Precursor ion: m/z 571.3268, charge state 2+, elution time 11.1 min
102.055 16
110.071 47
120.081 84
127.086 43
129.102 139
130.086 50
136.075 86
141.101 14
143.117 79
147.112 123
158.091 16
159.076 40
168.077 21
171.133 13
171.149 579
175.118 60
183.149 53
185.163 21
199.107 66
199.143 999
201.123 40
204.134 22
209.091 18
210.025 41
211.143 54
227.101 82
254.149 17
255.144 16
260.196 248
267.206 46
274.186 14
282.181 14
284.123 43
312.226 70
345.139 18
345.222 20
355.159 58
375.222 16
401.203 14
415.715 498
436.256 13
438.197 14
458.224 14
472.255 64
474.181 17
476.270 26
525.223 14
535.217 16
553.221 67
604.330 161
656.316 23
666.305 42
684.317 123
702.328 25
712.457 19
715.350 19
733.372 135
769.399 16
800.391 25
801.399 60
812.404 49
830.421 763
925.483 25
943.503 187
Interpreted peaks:
- y1, 147.112
- y2, 260.196
- y3, 375.222
- y4, 476.270
- y6, 604.330
- y7, 733.372
- y8, 830.421
- y8++, 415.715
- y9, 943.503
- y9++, 472.255
- b2, 199.143
- b3, 312.226
- y1-H2O, 129.102
- y1-NH3, 130.086
- y8-H2O, 812.404
- a2, 171.149
- internal-LP-CO, 183.149
- internal-PE-CO, 199.107
- internal-PE-H2O, 209.091
- internal-LP, 211.143
- internal-PE, 227.101
- internal-PEG, 284.123
- internal-GATD, 345.139
- internal-PEGA, 355.159
- internal-ATDI, 401.203
- immonium E, 102.055
Shortlist:
#1 VVLPEGATDIK: 0.99
Intensity explained: 78% | Bonds covered: 8 of 10 | Protein's organism: Dictyostelium discoideum | Observed mass: 1140.639 Da

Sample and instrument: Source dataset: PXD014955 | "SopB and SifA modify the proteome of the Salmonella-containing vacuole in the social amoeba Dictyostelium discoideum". The study's record names Dictyostelium discoideum and Salmonella enterica subsp. enterica serovar Typhimurium str. 14028S. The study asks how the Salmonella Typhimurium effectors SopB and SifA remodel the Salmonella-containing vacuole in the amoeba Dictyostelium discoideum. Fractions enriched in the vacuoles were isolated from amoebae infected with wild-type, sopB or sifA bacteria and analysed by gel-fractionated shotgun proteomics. The sample: fraction: gel slice 5. Protease for the digest: trypsin. Data were collected with HCD fragmentation on Q Exactive.